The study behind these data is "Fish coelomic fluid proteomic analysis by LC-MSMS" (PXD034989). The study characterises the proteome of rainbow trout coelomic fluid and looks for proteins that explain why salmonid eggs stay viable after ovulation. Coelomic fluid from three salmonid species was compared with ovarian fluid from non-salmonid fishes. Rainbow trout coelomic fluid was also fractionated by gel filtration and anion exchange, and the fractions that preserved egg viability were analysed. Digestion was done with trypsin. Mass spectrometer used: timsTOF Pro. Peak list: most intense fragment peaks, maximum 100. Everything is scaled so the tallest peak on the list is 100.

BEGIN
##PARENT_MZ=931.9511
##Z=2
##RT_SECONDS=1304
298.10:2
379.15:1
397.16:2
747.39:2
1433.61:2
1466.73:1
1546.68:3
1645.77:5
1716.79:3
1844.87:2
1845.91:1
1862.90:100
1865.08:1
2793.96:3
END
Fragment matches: prec = 1862.90; b15 = 1645.77; b14 = 1546.68; b16 = 1716.79; b13 = 1433.61; b3 = 397.16; b2 = 298.10; b3-H2O = 379.15; y14 = 1466.73
Peptide call: HC[Carbamidomethyl]VPEGAHSC[Carbamidomethyl]GQILVAK
Confidence: probable, 90%
Mass error: -2.7 ppm | Explained intensity: 93% | Bonds covered: 6 of 16 | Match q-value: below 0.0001 | Observed mass: 1861.888 Da | Order not shown by the fragments: H1-C2, P4-I13